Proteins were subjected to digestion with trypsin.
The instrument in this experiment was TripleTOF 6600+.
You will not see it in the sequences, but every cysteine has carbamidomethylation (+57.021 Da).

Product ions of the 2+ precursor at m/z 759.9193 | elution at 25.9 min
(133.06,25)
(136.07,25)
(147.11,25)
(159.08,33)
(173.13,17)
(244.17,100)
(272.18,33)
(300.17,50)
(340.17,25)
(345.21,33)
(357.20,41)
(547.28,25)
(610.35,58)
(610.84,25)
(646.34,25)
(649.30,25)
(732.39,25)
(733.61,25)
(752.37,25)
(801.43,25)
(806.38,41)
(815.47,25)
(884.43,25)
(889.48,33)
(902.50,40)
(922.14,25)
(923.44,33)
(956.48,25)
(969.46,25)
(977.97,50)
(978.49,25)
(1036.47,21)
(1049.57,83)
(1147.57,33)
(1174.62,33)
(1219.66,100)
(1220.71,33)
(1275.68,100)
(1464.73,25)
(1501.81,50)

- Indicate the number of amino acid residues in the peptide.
  13 residues in total.

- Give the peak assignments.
  y2 = 244.17, y3 = 345.21, y7 = 815.47, y8 = 902.50, y9 = 1049.57, y11 = 1219.66, y11^2 = 610.35, b2 = 300.17, b3 = 357.20, b10 = 1174.62, b11 = 1275.68, a2 = 272.18

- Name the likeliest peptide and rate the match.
  WLGLFSDKNITPK (prob. 0.99)

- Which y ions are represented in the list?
  y2, y3, y7, y8, y9 and y11.

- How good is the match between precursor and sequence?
  theoretical_mz=759.9194; error=-0.1 ppm.

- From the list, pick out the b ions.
  b2, b3, b10 and b11.

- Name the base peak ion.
  The ion observed at m/z 1219.66 is y11. It represents the last 11 residues (GLFSDKNITPK), charge 1+.